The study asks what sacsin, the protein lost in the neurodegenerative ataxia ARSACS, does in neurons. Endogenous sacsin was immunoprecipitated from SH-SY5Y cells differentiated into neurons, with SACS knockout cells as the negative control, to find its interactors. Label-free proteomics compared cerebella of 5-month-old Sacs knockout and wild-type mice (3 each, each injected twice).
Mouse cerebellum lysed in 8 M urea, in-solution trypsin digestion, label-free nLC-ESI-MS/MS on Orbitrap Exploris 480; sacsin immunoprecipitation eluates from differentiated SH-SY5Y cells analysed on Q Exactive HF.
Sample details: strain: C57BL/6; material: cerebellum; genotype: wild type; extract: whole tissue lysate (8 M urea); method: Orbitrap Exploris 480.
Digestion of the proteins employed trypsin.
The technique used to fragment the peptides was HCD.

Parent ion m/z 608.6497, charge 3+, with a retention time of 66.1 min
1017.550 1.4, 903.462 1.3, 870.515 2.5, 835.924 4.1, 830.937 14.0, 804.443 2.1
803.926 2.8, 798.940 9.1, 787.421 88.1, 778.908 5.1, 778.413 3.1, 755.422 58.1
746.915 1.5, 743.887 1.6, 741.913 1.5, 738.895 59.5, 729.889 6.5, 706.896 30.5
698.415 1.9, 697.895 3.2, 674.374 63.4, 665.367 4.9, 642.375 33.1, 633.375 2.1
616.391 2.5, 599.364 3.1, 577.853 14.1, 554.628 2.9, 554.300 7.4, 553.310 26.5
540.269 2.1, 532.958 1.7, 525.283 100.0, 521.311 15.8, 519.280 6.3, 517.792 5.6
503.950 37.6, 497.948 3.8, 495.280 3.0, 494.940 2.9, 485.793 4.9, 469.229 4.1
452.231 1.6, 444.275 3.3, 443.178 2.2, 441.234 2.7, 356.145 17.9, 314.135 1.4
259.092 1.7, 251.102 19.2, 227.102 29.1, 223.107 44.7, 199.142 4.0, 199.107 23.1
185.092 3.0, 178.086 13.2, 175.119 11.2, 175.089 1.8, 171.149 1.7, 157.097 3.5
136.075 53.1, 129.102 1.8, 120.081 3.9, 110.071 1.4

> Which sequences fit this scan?
YSPEEIAM[+15.9949]ATVTALRR [0.99]

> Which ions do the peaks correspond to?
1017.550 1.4 [y(9)-NH3], 903.462 1.3 [none], 870.515 2.5 [y(8)-NH3], 835.924 4.1 [none], 830.937 14.0 [y(15)++], 804.443 2.1 [none]
803.926 2.8 [none], 798.940 9.1 [y(15)-CH4SO++], 787.421 88.1 [y(14)++], 778.908 5.1 [y(14)-NH3++], 778.413 3.1 [y(14)-H2O++], 755.422 58.1 [y(14)-CH4SO++]
746.915 1.5 [none], 743.887 1.6 [none], 741.913 1.5 [none], 738.895 59.5 [y(13)++], 729.889 6.5 [y(13)-H2O++], 706.896 30.5 [y(13)-CH4SO++]
698.415 1.9 [none], 697.895 3.2 [none], 674.374 63.4 [y(12)++], 665.367 4.9 [y(12)-H2O++], 642.375 33.1 [y(12)-CH4SO++], 633.375 2.1 [none]
616.391 2.5 [y(5)], 599.364 3.1 [y(5)-NH3], 577.853 14.1 [none], 554.628 2.9 [none], 554.300 7.4 [none], 553.310 26.5 [y(10)++]
540.269 2.1 [internal-PEEIA], 532.958 1.7 [none], 525.283 100.0 [y(14)+++], 521.311 15.8 [y(10)-CH4SO++], 519.280 6.3 [none], 517.792 5.6 [y(9)++]
503.950 37.6 [none], 497.948 3.8 [none], 495.280 3.0 [none], 494.940 2.9 [none], 485.793 4.9 [y(9)-CH4SO++], 469.229 4.1 [internal-PEEI]
452.231 1.6 [none], 444.275 3.3 [y(8)++], 443.178 2.2 [internal-SPEE], 441.234 2.7 [none], 356.145 17.9 [internal-PEE], 314.135 1.4 [internal-SPE]
259.092 1.7 [internal-EE], 251.102 19.2 [b(2)], 227.102 29.1 [internal-PE], 223.107 44.7 [a(2)], 199.142 4.0 [none], 199.107 23.1 [internal-PE-CO]
185.092 3.0 [internal-SP], 178.086 13.2 [none], 175.119 11.2 [y(1)], 175.089 1.8 [none], 171.149 1.7 [none], 157.097 3.5 [internal-SP-CO]
136.075 53.1 [immonium Y], 129.102 1.8 [none], 120.081 3.9 [none], 110.071 1.4 [none]